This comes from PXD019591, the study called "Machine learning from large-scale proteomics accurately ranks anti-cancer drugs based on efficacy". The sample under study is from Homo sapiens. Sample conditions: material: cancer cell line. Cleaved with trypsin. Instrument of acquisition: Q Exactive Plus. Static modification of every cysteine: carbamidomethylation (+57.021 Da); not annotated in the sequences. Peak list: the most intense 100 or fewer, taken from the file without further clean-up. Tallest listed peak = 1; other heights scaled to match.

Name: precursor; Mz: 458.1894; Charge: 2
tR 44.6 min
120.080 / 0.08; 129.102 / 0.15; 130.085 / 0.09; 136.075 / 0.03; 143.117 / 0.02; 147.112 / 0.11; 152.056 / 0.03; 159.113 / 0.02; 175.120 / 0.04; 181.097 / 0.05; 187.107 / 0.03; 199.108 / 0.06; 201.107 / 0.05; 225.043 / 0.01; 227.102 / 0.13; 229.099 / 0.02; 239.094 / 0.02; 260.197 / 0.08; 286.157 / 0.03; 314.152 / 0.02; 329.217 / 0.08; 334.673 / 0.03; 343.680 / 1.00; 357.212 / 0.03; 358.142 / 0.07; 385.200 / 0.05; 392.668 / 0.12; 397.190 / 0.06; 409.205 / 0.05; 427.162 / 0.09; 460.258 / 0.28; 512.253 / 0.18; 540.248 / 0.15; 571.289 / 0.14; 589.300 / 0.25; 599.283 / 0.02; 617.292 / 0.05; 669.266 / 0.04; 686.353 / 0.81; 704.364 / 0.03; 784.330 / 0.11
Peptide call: MPEMS(ph)IK (confidence 99%)
Explained intensity: 74% | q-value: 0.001 | Source protein: Neuroblast differentiation-associated protein AHNAK (AHNAK, Q09666) | Species: Homo sapiens | Neutral mass: 914.364 Da
Annotated peaks:
  147.112 y(1)
  260.197 y(2)
  784.330 y(6)
  392.668 y(6)++
  229.099 b(2)
  358.142 b(3)
  129.102 y(1)-H2O
  130.085 y(1)-NH3
  329.217 y(3)-H3PO4
  460.258 y(4)-H3PO4
  589.300 y(5)-H3PO4
  669.266 y(5)-H2O
  686.353 y(6)-H3PO4
  343.680 y(6)-H3PO4++
  201.107 a(2)
  409.205 prec-H3PO4++
  199.108 internal PE-CO
  227.102 internal PE